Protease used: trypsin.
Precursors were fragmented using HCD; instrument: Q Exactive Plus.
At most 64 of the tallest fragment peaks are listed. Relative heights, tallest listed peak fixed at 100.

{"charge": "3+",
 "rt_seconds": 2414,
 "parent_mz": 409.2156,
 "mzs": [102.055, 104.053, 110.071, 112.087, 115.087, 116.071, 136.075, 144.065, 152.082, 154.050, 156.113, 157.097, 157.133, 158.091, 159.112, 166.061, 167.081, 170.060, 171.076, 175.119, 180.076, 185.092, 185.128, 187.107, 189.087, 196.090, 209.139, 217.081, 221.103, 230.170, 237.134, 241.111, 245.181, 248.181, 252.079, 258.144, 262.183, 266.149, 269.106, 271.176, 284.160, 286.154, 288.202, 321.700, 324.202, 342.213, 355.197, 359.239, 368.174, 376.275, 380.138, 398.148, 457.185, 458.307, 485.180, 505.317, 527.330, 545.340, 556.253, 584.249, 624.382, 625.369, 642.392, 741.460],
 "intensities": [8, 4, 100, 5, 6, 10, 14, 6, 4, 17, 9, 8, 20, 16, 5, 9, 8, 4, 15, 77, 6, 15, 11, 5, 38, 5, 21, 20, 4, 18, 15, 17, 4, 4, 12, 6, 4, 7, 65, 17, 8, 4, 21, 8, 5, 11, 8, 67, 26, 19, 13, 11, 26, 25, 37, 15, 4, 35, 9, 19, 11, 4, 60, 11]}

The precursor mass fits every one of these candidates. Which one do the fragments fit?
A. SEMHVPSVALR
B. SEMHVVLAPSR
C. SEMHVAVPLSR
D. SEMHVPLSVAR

A, peptide SEMHVPSVALR.

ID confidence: secure
Matched peaks:
Imm-E	102.055
Imm-M	104.053
Imm-H	110.071
Imm-R-NH3	112.087
internal PS-CO	157.097
internal AL-CO	157.133
y1-NH3+	158.091
internal SV-CO	159.112
internal PS-H2O	167.081
y1+	175.119
internal PS	185.092
internal AL	185.128
internal SV	187.107
a2+	189.087
internal HV-CO	209.139
b2+	217.081
internal HV	237.134
internal MH-CO	241.111
internal SVA	258.144
internal VPS-H2O	266.149
internal MH	269.106
y2-NH3+	271.176
internal VPS	284.160
y2+	288.202
y6++	321.700
y3-NH3+	342.213
internal PSVA	355.197
y3+	359.239
internal MHV	368.174
internal EMH-H2O	380.138
internal EMH	398.148
a4+	457.185
y4+	458.307
b4+	485.180
y5-H2O+	527.330
y5+	545.340
a5+	556.253
b5+	584.249
y6-H2O+	624.382
y6-NH3+	625.369
y6+	642.392
y7+	741.460